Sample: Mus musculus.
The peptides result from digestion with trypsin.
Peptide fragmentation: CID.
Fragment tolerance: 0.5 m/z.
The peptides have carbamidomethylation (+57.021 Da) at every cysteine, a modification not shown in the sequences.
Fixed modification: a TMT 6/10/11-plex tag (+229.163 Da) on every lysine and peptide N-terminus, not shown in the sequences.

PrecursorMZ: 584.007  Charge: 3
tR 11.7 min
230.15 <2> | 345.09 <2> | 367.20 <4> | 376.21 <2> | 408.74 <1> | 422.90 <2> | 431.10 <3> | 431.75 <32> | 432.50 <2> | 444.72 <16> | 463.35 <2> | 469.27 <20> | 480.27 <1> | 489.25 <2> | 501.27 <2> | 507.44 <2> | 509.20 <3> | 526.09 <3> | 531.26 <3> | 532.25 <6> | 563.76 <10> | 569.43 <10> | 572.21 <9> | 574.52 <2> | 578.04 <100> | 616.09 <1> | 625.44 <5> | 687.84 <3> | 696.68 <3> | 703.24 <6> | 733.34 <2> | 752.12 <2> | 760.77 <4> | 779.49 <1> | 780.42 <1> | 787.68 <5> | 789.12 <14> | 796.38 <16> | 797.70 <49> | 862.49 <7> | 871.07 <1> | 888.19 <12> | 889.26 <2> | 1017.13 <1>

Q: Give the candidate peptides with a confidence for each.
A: {"DRTGNDEKK": "confident, 99%"}

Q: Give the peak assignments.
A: 345.09 b1, 367.20 y2^2+, 431.75 y3^2+, 444.72 b6^2+, 469.27 y8^3+, 509.20 b7^2+, 578.04 prec-H2O^3+, 625.44 y7^2+, 687.84 b8^2+, 703.24 y8^2+, 862.49 y3, 888.19 b6, 889.26 b6 iso1

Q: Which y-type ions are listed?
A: y2, y3, y7 and y8.

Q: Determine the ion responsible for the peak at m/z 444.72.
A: m/z 444.72 is identified as b6^2+, representing the first 6 residues (DRTGND), charge 2+.

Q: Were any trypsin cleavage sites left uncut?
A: 2 missed, following R2 and K8.